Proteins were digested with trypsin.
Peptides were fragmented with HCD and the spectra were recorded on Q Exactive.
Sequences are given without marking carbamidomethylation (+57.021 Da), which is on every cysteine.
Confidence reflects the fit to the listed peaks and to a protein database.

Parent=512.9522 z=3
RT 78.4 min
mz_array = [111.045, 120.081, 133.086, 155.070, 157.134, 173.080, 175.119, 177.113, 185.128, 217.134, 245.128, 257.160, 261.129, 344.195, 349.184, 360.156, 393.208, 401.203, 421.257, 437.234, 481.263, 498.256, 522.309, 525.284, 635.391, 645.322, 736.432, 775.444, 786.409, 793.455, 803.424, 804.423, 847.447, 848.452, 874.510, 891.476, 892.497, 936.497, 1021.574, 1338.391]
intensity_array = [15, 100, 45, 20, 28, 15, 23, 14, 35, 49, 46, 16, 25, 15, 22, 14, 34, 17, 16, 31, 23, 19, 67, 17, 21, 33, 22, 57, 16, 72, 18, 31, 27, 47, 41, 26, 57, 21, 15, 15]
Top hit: IATDPFVGTLTFVR, 99%
Elemental formula: C72H113N17O20; Monoisotopic mass: 1535.8348 Da; Bond coverage: 10 of 13; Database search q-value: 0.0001; Order not shown by the fragments: I1-A2, T3-D4, F12-V13
Fragment annotation:
imm(F) 120.081
a2 157.134
y1 175.119
b2 185.128
internal PF-CO 217.134
internal PF 245.128
y2-NH3 257.160
internal PFV 344.195
internal DPF 360.156
b4 401.203
y3 421.257
b5 498.256
y4 522.309
y5 635.391
b6 645.322
y6 736.432
y7-H2O 775.444
y7 793.455
y8-H2O 874.510
y9-H2O 1021.574